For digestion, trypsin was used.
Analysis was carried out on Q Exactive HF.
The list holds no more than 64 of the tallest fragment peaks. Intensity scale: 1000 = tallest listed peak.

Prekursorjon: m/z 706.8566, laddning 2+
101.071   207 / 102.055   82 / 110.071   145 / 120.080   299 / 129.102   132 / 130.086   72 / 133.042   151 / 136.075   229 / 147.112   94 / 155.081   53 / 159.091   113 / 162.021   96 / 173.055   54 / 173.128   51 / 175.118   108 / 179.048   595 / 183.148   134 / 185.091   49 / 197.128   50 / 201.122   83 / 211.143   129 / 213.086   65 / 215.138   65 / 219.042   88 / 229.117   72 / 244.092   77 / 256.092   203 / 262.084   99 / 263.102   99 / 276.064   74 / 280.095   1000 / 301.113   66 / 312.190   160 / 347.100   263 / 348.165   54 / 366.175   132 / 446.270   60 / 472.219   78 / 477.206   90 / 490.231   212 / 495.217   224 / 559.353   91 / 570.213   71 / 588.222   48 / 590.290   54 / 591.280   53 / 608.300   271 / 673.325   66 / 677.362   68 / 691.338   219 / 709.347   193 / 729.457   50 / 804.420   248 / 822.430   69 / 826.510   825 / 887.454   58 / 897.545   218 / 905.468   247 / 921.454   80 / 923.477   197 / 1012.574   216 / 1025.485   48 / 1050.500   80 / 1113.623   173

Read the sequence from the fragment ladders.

In neutral form, the 2+ precursor at m/z 706.8566 has a mass of 1411.699 Da.

y ladder (C-terminus first), start = water + proton (19.018):
y1 179.048: +160.030 = C(+57.02)
y2 280.095: +101.047 = T
y4 490.231: +210.136 = a gap consistent with L/I + P
y5 591.280: +101.049 = T
From: last y ion; to: whole peptide (MH+); difference: 821.43 = a gap, left open

b ladder from the N-terminus, baseline proton = 1.007:
b2 229.117: +228.110 = a gap consistent with D + L/I, or E + V, or M + P
b3 366.175: +137.058 = H
b4 495.217: +129.042 = E
b5 608.300: +113.083 = L/I
b6 709.347: +101.047 = T
b7 822.430: +113.083 = L/I
b8 923.477: +101.047 = T

What the steps support is [228.110 Da]HELTLT[210.136 Da]TC[Carbamidomethyl]; they leave the rest open. L is written for L/I.

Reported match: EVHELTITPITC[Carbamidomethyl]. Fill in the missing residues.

- EV: calculated 228.111, observed 228.110
- PI: calculated 210.137, observed 210.136
Its calculated mass is 1411.702 Da, and the precursor gives 1411.699.

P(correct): 0.99
Fragment matches: 102.055 is a1 | 110.071 is imm. H | 133.042 is imm. C(cam) | 179.048 is y1 | 183.148 is internal-PI-CO | 197.128 is internal-LT-H2O | 201.122 is a2 | 211.143 is internal-PI | 215.138 is internal-LT | 229.117 is b2 | 262.084 is y2-H2O | 280.095 is y2 | 312.190 is internal-ITP | 348.165 is b3-H2O | 366.175 is b3 | 472.219 is y4-H2O | 477.206 is b4-H2O | 490.231 is y4 | 495.217 is b4 | 590.290 is b5-H2O | 591.280 is y5 | 608.300 is b5 | 691.338 is b6-H2O | 709.347 is b6 | 804.420 is b7-H2O | 822.430 is b7 | 905.468 is b8-H2O | 923.477 is b8